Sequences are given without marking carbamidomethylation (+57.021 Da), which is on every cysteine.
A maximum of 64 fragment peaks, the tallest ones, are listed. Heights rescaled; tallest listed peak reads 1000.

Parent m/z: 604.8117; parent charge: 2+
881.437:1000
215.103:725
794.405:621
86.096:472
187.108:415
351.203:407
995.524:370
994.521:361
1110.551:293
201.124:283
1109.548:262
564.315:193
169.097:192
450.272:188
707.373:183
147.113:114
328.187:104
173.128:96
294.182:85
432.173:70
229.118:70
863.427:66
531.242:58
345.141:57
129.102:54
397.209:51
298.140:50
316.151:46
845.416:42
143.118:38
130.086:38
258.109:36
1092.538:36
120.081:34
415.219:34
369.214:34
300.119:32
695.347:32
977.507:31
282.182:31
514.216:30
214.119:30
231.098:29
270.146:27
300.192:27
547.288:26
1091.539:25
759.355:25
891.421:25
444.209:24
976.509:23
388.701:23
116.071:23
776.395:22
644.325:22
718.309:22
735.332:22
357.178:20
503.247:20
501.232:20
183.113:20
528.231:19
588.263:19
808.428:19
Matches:
1. VELSSENVGFK: fair
2. VESLSENVGFK: speculative
Annotated peaks under the best match:
* 147.113 = y1+ +K
* 294.182 = y2+ +F
* 351.203 = y3+ +G
* 450.272 = y4+ +V
* 564.315 = y5+ +N
* 1109.548 = y10+
* 229.118 = b2+ +VE
* 759.355 = b7+
* 129.102 = y1-H2O+
* 130.086 = y1-NH3+
* 547.288 = y5-NH3+
* 1091.539 = y10-H2O+
* 201.124 = a2+
* 86.096 = immonium L/I
* 120.081 = immonium F
* 1110.551 = y10+ iso1

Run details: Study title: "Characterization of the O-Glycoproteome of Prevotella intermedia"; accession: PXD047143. Sample from Prevotella intermedia ATCC 25611 = DSM 20706. Proteins were proteolysed with trypsin. For these measurements the instrument was Orbitrap Fusion Lumos.